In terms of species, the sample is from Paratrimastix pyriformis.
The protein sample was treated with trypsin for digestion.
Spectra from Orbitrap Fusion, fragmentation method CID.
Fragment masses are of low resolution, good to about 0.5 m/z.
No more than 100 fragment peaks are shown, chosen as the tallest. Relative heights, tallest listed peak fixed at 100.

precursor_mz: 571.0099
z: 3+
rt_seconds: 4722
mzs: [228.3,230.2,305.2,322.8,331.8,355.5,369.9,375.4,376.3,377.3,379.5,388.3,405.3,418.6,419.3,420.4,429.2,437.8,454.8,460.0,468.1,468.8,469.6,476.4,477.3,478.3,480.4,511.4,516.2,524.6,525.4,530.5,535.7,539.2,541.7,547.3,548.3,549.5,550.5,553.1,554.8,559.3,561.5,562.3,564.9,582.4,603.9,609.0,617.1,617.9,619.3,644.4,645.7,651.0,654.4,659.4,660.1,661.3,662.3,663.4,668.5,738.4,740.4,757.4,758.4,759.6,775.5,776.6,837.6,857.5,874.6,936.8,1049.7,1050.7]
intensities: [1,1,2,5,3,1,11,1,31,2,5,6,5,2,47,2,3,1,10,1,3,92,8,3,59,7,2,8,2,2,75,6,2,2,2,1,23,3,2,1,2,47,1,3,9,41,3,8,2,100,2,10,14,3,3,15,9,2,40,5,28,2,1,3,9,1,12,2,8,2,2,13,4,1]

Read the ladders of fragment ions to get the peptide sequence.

The precursor is at m/z 571.0099, its charge is 3+, and its neutral mass is 1710.008 Da.

Series: y; read from: C-terminus; start: water plus a proton (19.018):
y1 376.3: +357.3 = K(+229.16)
y2 477.3: +101.0 = T
y3 548.3: +71.0 = A
y4 662.3: +114.0 = N
y5 775.5: +113.2 = L/I
From the final y ion to the full peptide (MH+): 935.5 = a gap that this step does not resolve

We read the b series from the N-terminus, starting from a proton (1.007):
b2 480.4: +479.4 = a mass that would fit H + L/I, or S + Y, after taking off the terminal +229.16
b4 738.4: +258.0 = a gap consistent with E + E
b5 837.6: +99.2 = V
b7 1049.7: +212.1 = a mass that would fit D + P, or L/I + V

Joining the ladders at b 837.6 and y 775.5: 98.9 = V

That gives <479.4><258.0>VVLNATK[TMT6plex]; these steps do not settle the rest. Leu and Ile weigh the same, so both are written L.

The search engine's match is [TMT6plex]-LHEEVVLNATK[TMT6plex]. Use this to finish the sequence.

[TMT6plex]-LH weighs 479.306, for the gap of 479.4.
EE weighs 258.085, for the gap of 258.0.
The whole peptide comes to 1710.008 Da, against 1710.008 measured.

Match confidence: 0.99
Annotated peaks: 331.8 is y4 2+, 369.9 is b4 2+, 376.3 is y1, 377.3 is y1 M+1, 388.3 is y5 2+, 419.3 is b5 2+, 468.8 is b6 2+, 477.3 is y2, 478.3 is y2 M+1, 480.4 is b2, 525.4 is b7 2+, 548.3 is y3, 549.5 is y3 M+1, 564.9 is p-H2O 3+, 582.4 is b8 2+, 617.9 is b9 2+, 644.4 is y4-H2O, 659.4 is b10-H2O 2+, 662.3 is y4, 663.4 is y4 M+1, 668.5 is b10 2+, 738.4 is b4, 757.4 is y5-H2O, 758.4 is y5-NH3, 759.6 is y5-NH3 M+1, 775.5 is y5, 776.6 is y5 M+1, 837.6 is b5, 1049.7 is b7, 1050.7 is b7 M+1